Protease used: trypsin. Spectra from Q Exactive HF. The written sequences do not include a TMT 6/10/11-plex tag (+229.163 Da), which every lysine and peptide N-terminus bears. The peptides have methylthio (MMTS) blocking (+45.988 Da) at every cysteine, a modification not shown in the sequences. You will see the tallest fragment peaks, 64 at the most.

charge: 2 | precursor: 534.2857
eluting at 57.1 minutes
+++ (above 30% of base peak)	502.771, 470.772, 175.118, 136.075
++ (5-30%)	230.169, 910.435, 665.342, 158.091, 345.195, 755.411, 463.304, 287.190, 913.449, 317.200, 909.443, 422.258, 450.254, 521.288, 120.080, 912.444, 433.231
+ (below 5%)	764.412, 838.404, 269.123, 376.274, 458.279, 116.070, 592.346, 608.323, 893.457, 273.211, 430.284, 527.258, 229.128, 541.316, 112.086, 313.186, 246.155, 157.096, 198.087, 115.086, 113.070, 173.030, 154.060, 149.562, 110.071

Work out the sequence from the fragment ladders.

The precursor, m/z 534.2857 with charge state 2+, has neutral mass 1066.557 Da.

b series from the N-terminal end, starting value H+ (1.007):
b1 287.190: +286.183 = G with the terminal +229.16
b2 450.254: +163.064 = Y
b3 521.288: +71.034 = A
b4 608.323: +87.035 = S
b5 665.342: +57.019 = G
b6 764.412: +99.070 = V
b7 893.457: +129.045 = E
The whole peptide (MH+ - H2O) lies 156.10 above the last b ion, matching R

The spectrum matches GYASGVER, whose calculated mass is 1066.561 Da.

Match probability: 99%
Marked peaks:
mz,ion
175.118,y1
287.190,b1
450.254,b2
521.288,b3
608.323,b4
665.342,b5
764.412,b6
893.457,b7
158.091,y1-NH3
422.258,a2
112.086,Imm-R-NH3
136.075,Imm-Y
230.169,tag ion